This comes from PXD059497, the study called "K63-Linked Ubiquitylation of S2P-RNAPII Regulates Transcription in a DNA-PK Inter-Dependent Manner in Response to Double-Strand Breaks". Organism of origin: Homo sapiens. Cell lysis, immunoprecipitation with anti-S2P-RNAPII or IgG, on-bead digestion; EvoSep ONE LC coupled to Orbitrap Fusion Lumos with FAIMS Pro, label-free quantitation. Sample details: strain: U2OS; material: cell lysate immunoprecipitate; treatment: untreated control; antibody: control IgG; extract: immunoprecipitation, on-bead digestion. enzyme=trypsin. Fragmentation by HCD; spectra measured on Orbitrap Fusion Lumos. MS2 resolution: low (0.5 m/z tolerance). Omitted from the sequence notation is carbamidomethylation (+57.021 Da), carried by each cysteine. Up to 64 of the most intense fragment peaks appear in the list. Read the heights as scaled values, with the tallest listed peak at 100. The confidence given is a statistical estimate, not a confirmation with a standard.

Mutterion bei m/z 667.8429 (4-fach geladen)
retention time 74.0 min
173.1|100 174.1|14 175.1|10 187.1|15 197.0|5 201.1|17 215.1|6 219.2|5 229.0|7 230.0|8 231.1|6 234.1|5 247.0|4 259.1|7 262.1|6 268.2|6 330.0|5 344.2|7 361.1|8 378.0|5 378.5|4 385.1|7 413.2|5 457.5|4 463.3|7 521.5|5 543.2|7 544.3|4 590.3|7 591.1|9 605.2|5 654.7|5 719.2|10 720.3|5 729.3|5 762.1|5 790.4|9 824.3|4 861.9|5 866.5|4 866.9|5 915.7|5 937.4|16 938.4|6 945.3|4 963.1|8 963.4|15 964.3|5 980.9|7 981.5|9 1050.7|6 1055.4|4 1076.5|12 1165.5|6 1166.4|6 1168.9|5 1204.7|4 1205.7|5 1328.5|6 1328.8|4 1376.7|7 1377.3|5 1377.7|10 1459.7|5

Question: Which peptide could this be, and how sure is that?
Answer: SIMDNFTEIIKTAKIEDETQVSR
How sure: 99%

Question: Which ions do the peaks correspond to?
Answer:
| m/z | ion |
|---|---|
| 173.1 | a2 |
| 175.1 | y1 |
| 201.1 | b2 |
| 262.1 | y2 |
| 344.2 | y3-NH3 |
| 361.1 | y3 |
| 543.2 | b5-H2O |
| 590.3 | y5 |
| 719.2 | y6 |
| 720.3 | y6 iso1 |
| 945.3 | y8-H2O |
| 963.4 | y8 |
| 964.3 | y8 iso1 |
| 981.5 | y17^2 |
| 1076.5 | y9 |
| 1376.7 | y12 |